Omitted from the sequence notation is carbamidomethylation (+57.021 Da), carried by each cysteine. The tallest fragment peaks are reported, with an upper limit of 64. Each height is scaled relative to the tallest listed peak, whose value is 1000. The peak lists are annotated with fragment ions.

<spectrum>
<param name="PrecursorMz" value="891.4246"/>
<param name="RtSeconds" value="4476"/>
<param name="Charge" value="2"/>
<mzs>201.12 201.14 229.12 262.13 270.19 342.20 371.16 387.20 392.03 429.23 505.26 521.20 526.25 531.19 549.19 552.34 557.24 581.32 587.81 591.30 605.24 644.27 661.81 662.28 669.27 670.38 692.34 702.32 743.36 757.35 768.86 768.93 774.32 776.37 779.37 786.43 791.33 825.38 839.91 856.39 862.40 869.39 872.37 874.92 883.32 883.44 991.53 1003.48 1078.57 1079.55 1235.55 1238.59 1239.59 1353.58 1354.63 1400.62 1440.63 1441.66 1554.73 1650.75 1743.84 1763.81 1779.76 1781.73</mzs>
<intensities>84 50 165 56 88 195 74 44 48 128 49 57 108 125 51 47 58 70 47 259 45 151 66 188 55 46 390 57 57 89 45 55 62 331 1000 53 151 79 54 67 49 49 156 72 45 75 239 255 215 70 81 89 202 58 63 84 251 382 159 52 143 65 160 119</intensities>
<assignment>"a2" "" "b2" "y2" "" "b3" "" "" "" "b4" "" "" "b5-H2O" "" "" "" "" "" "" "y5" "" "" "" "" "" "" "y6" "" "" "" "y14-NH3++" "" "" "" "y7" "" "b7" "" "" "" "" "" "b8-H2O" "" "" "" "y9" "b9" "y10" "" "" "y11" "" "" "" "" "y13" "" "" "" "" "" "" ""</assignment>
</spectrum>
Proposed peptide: DLLSDCSVISTSLEDK [99%]
Precursor mass error: -3.0 ppm
Intensity explained: 47%
Bonds covered: 10 of 15
From protein: Kinesin-like protein KIF20A (KIF20A, Q29RT6)
Protein positions: 38-53
Species: Bos taurus
Measured neutral mass: 1780.835 Da
Order not fixed by the main ion series: D1-L2, V8-I9, S12-E14, D15-K16

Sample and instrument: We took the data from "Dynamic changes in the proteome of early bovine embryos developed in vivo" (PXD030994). The biological material was derived from Bos taurus. Proteins were digested with trypsin. Instrument used: timsTOF Pro.